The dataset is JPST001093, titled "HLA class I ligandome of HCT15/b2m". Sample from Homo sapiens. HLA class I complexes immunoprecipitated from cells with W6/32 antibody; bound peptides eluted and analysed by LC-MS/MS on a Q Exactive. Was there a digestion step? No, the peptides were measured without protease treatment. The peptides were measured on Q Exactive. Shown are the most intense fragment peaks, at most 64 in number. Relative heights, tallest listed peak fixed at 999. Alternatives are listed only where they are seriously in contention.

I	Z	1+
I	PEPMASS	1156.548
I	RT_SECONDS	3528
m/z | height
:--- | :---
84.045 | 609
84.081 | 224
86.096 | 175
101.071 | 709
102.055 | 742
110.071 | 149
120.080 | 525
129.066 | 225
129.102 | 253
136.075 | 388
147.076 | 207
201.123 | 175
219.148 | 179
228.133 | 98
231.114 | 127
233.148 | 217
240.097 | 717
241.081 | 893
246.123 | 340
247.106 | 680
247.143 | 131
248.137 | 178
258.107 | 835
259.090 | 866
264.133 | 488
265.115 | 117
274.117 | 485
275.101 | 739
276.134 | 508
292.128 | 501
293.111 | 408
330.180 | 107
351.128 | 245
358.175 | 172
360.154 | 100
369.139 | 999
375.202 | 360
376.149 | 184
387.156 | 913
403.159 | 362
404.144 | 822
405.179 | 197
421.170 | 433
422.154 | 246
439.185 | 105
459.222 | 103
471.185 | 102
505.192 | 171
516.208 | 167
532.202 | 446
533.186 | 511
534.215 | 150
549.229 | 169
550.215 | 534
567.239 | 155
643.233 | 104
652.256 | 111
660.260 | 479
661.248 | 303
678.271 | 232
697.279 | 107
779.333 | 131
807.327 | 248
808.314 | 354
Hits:
1. QYEEQFVTL, probability 0.99
Calculated mass: 1155.5448 Da; Explained intensity: 42%; Cleavages seen: 5 of 8; Species: Homo sapiens; Precursor neutral mass: 1155.541 Da
Explained peaks:
| m/z | ion |
|---|---|
| 84.05 | Imm-E-H2O |
| 86.10 | Imm-L/I |
| 101.07 | a1 |
| 102.06 | Imm-E |
| 120.08 | Imm-F |
| 136.08 | Imm-Y |
| 233.15 | y2 |
| 264.13 | a2 |
| 292.13 | b2 |
| 375.20 | internal-QFV |
| 404.14 | internal-YEE-H2O |
| 421.17 | b3 |
| 422.15 | internal-YEE |
| 532.20 | b4-H2O |
| 533.19 | b4-NH3 |
| 534.22 | internal-EEQF |
| 550.22 | b4 |
| 660.26 | b5-H2O |
| 661.25 | b5-NH3 |
| 678.27 | b5 |
| 807.33 | b6-H2O |
| 808.31 | b6-NH3 |